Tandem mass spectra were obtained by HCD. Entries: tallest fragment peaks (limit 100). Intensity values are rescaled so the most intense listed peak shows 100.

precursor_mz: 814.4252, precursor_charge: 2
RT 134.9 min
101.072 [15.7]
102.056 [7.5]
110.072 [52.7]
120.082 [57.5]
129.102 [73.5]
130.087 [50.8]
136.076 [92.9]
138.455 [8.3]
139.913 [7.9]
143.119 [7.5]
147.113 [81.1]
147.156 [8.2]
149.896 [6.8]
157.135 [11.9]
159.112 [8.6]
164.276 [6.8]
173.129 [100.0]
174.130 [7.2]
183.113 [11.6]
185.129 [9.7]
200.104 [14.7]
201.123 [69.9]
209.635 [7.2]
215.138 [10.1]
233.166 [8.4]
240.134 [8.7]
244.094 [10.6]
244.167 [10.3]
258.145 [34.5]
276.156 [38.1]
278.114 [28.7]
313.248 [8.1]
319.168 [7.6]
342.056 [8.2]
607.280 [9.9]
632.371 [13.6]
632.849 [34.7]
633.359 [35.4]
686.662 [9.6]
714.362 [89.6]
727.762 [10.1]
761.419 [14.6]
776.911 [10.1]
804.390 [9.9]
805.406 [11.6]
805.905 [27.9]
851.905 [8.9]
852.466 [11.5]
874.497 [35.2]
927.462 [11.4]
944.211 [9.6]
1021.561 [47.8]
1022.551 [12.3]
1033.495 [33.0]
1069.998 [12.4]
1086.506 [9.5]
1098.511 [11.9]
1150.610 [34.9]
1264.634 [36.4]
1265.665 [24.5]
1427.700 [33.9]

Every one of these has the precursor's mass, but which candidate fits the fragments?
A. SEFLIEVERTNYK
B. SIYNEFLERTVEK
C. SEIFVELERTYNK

B, peptide SIYNEFLERTVEK.

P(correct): 0.90
Fragment assignments:
102.06 → immonium E
120.08 → immonium F
129.10 → y1-H2O
130.09 → y1-NH3
136.08 → immonium Y
147.11 → y1
173.13 → a2
183.11 → b2-H2O
201.12 → b2
244.09 → int NE
258.15 → y2-H2O
276.16 → y2
278.11 → int YN
607.28 → b5
632.37 → y5
714.36 → y11^2
761.42 → y6
805.41 → precursor-H2O^2
805.91 → precursor-NH3^2
874.50 → y7
1021.56 → y8
1150.61 → y9
1264.63 → y10
1427.70 → y11